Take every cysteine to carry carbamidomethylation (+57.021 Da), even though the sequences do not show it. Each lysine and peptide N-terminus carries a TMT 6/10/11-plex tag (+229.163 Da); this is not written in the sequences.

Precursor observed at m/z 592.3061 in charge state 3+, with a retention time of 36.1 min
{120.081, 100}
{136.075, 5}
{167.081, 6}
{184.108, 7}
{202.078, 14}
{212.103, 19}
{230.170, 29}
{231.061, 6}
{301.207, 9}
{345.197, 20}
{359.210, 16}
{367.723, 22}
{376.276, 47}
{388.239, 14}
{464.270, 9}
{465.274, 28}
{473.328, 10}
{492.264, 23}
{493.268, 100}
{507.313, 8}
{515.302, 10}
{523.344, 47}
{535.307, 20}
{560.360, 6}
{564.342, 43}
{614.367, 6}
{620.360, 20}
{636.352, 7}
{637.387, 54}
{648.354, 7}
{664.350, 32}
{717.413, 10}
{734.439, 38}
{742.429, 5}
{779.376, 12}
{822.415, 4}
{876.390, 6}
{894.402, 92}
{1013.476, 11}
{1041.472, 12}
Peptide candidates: {"ASFEN[Deamidated]DFPNFK": "99%"}
Formula: C77[13C]8H121N15[15N]2O24
Theoretical neutral mass: 1773.8979 Da
Precursor error: -0.8 ppm
Intensity explained: 68%
Bond coverage: 10 of 10
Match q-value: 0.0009
Protein: GNAT family N-acetyltransferase (EU348_10545, A0A411DMJ9)
Protein positions: 331-341
Precursor neutral mass: 1773.896 Da
Order taken from the database: none
Assigned peaks:
{120.081, 100} = imm. F
{136.075, 5} = unknown
{167.081, 6} = unknown
{184.108, 7} = internal PN-CO
{202.078, 14} = unknown
{212.103, 19} = internal PN
{230.170, 29} = intact tag
{231.061, 6} = internal N[Deamidated]D
{301.207, 9} = b1+
{345.197, 20} = unknown
{359.210, 16} = y4-NH3++
{367.723, 22} = y4++
{376.276, 47} = y1+
{388.239, 14} = b2+
{464.270, 9} = unknown
{465.274, 28} = unknown
{473.328, 10} = unknown
{492.264, 23} = unknown
{493.268, 100} = unknown
{507.313, 8} = a3+
{515.302, 10} = unknown
{523.344, 47} = y2+
{535.307, 20} = b3+
{560.360, 6} = unknown
{564.342, 43} = unknown
{614.367, 6} = unknown
{620.360, 20} = y3-NH3+
{636.352, 7} = a4+
{637.387, 54} = y3+
{648.354, 7} = unknown
{664.350, 32} = b4+
{717.413, 10} = y4-NH3+
{734.439, 38} = y4+
{742.429, 5} = unknown
{779.376, 12} = b5+
{822.415, 4} = unknown
{876.390, 6} = b6-H2O+
{894.402, 92} = b6+
{1013.476, 11} = a7+
{1041.472, 12} = b7+

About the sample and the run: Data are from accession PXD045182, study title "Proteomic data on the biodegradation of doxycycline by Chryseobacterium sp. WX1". Origin (species): Chryseobacterium sp. P567. Sample conditions: strain: WX1; material: cells; time: 24 h; medium: doxycycline degradation medium. Proteolysis: trypsin. Measured on Orbitrap Exploris 480 (HCD).